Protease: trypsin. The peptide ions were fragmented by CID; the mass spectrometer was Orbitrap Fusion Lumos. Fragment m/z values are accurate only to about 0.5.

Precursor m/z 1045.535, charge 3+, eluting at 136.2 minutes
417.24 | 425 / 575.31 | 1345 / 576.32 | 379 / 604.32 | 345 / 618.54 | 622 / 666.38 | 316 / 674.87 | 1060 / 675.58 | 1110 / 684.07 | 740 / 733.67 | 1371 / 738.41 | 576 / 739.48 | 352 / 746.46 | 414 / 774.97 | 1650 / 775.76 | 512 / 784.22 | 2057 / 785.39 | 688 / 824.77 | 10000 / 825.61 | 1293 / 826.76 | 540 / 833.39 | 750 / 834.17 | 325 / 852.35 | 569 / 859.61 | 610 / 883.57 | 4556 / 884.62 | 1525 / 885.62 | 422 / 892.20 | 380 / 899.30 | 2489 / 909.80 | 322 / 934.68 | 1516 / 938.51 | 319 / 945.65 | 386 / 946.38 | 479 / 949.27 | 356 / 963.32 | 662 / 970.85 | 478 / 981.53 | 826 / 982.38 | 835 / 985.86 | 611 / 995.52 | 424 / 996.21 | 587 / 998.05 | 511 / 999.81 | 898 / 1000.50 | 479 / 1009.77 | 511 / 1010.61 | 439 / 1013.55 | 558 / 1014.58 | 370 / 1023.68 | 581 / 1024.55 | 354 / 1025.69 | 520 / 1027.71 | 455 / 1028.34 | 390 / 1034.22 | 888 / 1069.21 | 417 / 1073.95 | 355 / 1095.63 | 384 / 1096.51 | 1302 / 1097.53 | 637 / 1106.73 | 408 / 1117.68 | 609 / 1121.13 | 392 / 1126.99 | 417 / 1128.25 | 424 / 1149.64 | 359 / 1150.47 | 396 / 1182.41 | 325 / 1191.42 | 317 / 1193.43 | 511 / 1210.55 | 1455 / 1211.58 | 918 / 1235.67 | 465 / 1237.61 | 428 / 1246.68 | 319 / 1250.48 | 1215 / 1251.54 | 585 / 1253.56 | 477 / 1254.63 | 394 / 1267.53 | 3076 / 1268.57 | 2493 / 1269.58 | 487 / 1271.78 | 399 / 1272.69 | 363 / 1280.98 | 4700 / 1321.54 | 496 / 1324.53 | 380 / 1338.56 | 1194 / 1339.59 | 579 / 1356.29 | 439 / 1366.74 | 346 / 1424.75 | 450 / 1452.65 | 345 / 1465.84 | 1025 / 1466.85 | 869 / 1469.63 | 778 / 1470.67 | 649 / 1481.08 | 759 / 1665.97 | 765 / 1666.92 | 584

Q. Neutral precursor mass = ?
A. 3133.583 Da, which is the difference m/z − 1.00728 multiplied by 3.

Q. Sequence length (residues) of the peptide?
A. The peptide has 28 residues.

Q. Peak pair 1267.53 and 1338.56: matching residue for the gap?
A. A residue mass of 71.04, that of alanine (A), matches the observed gap of 71.03.

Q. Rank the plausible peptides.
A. (tmt)-VVALGDVPDGTLVTVMAGNDENYSAELR
Certainty: 0.98

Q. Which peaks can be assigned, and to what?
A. 417.24: y3, 575.31: y5, 738.41: y6, 852.35: y7, 981.53: y8, 1096.51: y9, 1210.55: y10, 1267.53: y11, 1338.56: y12, 1469.63: y13, 883.57: b7, 1095.63: b9, 1366.74: b12, 1465.84: b13, 733.67: b13^2, 784.22: b14^2, 1665.97: b15, 899.30: b16^2, 934.68: b17^2, 1280.98: b23^2, 1250.48: y11-17, 1321.54: y12-17, 1452.65: y13-17, 1235.67: b11-18, 774.97: b14-18^2, 824.77: b15-18^2, 576.32: y5 13C, 739.48: y6 13C, 884.62: b7 13C, 1097.53: y9 13C, 1211.58: y10 13C, 1251.54: y11-17 13C, 1268.57: y11 13C, 1339.59: y12 13C, 1466.85: b13 13C, 1470.67: y13 13C, 1666.92: b15 13C

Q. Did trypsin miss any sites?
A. Missed sites: 0.